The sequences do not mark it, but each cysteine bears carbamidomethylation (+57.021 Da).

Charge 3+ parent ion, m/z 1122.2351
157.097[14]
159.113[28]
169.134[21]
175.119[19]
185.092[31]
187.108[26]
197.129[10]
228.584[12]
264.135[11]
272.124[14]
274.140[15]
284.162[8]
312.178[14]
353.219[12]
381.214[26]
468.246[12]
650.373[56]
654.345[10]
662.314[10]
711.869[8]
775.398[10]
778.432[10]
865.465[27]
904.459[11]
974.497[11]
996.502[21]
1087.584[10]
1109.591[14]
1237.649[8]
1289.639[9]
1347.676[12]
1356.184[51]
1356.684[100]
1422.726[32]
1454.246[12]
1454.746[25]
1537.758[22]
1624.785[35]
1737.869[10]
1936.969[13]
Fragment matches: 175.119 -> y1+, 312.178 -> y2+, 650.373 -> y5+, 778.432 -> y6+, 865.465 -> y7+, 996.502 -> y8+, 1109.591 -> y9+, 1237.649 -> y10+, 1422.726 -> y12+, 711.869 -> y12++, 1537.758 -> y13+, 1624.785 -> y14+, 1737.869 -> y15+, 1936.969 -> y17+, 1356.184 -> y24++, 1454.246 -> y26++, 187.108 -> b2+, 274.140 -> b3+, 654.345 -> b7+, 159.113 -> a2+, 157.097 -> internal-SP-CO, 169.134 -> internal-PV-CO, 185.092 -> internal-SP, 197.129 -> internal-PV, 272.124 -> internal-SPS, 284.162 -> internal-VSP, 381.214 -> internal-PSPV, 662.314 -> internal-PLSSNY, 1356.684 -> y24++ 13C, 1454.746 -> y26++ 13C
ID: SVSPSPVPLSSNYIAQISN(+0.98)GQQLMSQPQLHR
Certainty: almost certain, 99%
PTMs: deamidation on N19 | Calculated mass: 3363.6881 Da | Precursor mass error: -1.4 ppm | Intensity explained: 86% | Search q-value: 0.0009 | Taxon: Homo sapiens | Observed mass: 3363.683 Da | Residues the ladder does not order: S1-V2, P4-S5, P6-V7, P8-I14, A15-Q16, G20-Q21, P27-L29

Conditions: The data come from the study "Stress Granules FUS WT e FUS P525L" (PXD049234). Origin (species): Homo sapiens. Experimental condition: material: stress granule immunoprecipitate; genotype: FUS P525L; treatment: anti-GFP pull-down (GFP-G3BP1); stress: sodium arsenite 0.5 mM. Digested with trypsin. MS2 spectra: HCD, acquired on Orbitrap Exploris 480.